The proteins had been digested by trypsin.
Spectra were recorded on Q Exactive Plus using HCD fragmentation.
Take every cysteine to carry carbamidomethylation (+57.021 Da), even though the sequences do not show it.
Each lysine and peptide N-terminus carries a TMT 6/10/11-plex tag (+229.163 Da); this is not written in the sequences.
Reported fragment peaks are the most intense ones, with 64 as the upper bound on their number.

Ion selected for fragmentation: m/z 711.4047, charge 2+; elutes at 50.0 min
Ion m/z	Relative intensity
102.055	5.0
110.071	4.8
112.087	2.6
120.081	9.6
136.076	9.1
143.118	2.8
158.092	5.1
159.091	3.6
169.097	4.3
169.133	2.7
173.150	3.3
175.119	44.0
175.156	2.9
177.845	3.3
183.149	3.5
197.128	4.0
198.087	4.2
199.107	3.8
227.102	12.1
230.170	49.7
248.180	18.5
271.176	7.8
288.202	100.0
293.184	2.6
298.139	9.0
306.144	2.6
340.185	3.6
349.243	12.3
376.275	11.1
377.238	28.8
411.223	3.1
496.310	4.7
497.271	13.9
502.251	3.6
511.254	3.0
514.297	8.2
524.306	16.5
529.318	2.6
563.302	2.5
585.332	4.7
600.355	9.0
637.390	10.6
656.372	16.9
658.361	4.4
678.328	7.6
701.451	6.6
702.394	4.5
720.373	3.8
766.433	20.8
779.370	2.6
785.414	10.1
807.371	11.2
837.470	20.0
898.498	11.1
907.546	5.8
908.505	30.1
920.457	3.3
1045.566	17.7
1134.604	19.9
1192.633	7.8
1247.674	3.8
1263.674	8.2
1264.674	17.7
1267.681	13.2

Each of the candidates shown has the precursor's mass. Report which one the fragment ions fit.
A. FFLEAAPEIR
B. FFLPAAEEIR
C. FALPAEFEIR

Answer: A (FFLEAAPEIR). How many b and y ions match? 15 for A, 10 for B and 6 for C.

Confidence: almost certain, 99%
Ion assignments: E immonium at 102.055, R-NH3 immonium at 112.087, F immonium at 120.081, y1-NH3 at 158.092, internal-AP at 169.097, y1 at 175.119, internal-PE-CO at 199.107, internal-PE at 227.102, whole tag at 230.170, y2-NH3 at 271.176, y2 at 288.202, internal-APE at 298.139, internal-PEI at 340.185, a1 at 349.243, b1 at 377.238, internal-APEI at 411.223, a2 at 496.310, y4-NH3 at 497.271, y4 at 514.297, b2 at 524.306, y5 at 585.332, b3 at 637.390, y6 at 656.372, p-H2O++ at 702.394, b4 at 766.433, y7 at 785.414, b5 at 837.470, y8 at 898.498, b6 at 908.505, y9 at 1045.566, b8 at 1134.604